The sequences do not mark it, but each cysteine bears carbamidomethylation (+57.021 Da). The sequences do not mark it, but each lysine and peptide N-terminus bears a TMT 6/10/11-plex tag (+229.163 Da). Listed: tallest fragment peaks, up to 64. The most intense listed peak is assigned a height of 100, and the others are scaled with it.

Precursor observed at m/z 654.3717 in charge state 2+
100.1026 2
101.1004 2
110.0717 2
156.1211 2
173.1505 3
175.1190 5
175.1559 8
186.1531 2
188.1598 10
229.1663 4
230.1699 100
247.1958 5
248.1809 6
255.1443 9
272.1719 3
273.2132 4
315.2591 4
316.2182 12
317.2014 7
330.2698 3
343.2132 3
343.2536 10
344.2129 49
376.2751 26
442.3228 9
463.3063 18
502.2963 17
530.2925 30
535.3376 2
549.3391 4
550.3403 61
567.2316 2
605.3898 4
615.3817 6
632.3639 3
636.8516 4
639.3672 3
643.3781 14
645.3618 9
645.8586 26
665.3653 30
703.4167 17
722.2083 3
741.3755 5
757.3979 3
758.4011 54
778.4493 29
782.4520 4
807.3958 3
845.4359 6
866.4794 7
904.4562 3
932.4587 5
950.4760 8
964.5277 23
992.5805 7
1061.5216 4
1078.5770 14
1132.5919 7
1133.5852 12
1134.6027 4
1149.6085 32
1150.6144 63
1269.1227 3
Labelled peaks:
376.2751  y1
463.3063  y2
550.3403  y3
665.3653  y4
778.4493  y5
964.5277  y6
344.2129  b1
530.2925  b2
643.3781  b3
758.4011  b4
845.4359  b5
932.4587  b6
741.3755  b4-17
316.2182  a1
502.2963  a2
615.3817  a3
645.3618  precursor-18^2
645.8586  precursor-17^2
230.1699  cleaved tag
Proposed peptide: NWLDSSK [99%]
Formula: C53[13C]8H96N12[15N]2O17; Monoisotopic mass: 1306.7287 Da; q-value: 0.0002; Species: Gallus gallus

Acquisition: Organism: Gallus gallus. Experimental condition: strain: specific-pathogen-free chicken; material: bursa of Fabricius; fraction: 5. The peptides result from digestion with trypsin. Fragmentation was carried out by HCD, with Q Exactive Plus as the instrument.